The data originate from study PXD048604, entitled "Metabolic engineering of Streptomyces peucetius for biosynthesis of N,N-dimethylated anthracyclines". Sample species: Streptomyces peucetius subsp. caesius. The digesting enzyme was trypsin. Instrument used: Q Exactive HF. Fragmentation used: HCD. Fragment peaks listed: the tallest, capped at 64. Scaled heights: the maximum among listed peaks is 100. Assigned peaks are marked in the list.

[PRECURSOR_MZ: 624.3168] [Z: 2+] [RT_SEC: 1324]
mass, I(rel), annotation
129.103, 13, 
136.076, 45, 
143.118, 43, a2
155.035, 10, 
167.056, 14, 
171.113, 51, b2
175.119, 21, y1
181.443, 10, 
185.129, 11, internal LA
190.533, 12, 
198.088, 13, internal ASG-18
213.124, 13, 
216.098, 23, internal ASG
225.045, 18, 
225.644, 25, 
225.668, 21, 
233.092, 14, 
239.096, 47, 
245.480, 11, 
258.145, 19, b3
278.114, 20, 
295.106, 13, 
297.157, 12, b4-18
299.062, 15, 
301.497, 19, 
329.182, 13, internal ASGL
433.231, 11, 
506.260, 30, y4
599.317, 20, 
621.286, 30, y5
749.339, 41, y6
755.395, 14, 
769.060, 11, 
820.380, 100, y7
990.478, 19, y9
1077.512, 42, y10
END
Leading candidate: VASGLAQDETTR
Conf.: very strong
Modified residues: none
Chemical formula: C50H86N16O21
Monoisotopic mass: 1246.6153 Da
Precursor error: +3.0 ppm
Matched intensity: 55%
Cleavages seen: 7 of 11
Measured neutral mass: 1246.619 Da